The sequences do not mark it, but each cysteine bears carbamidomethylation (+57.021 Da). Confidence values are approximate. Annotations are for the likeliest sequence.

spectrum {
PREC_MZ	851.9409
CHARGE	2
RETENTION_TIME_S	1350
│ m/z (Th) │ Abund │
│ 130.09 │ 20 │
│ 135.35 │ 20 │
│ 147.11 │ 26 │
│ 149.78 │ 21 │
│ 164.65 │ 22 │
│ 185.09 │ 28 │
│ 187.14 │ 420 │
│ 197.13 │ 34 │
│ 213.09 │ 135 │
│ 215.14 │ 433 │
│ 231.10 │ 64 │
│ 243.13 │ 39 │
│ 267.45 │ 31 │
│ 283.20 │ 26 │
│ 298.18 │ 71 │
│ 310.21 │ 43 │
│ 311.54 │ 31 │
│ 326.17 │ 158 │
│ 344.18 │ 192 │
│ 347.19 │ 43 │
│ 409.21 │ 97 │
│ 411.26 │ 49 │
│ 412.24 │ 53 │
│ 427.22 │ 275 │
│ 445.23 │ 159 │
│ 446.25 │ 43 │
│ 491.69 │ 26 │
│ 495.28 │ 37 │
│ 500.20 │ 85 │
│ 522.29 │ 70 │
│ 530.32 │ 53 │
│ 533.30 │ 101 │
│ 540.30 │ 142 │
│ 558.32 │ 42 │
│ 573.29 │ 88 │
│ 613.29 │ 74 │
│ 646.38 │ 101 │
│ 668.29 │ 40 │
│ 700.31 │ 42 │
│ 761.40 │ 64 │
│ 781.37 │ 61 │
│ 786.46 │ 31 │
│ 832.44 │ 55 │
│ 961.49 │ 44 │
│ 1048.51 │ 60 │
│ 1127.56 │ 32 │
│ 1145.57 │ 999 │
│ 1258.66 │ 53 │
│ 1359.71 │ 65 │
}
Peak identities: 147.11: y1; 347.19: y3; 446.25: y4; 533.30: y5; 646.38: y6; 761.40: y7; 832.44: y8; 961.49: y9; 1048.51: y10; 1145.57: y11; 573.29: y11(2+); 1258.66: y12; 1359.71: y13; 215.14: b2; 344.18: b3; 445.23: b4; 558.32: b5; 130.09: y1-NH3; 1127.56: y11-H2O; 197.13: b2-H2O; 326.17: b3-H2O; 427.22: b4-H2O; 540.30: b5-H2O; 187.14: a2; 530.32: a5; 185.09: internal-PS; 213.09: internal-ET-H2O; 231.10: internal-ET; 243.13: internal-LE; 298.18: internal-LPS; 500.20: internal-PSEAD; 613.29: internal-PSEADL
Interpretation: TLETLPSEADLSVAEK - 0.99
PTMs: none | Precursor error: -0.0 ppm | Backbone bonds with an ion: 13 of 15

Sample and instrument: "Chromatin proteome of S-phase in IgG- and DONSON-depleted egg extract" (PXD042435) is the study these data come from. This sample is of Xenopus laevis origin. Conditions of this sample: material: egg extract replicating chromatin; fraction: band 02. Digest: trypsin. The instrument in this experiment was Orbitrap Fusion Lumos.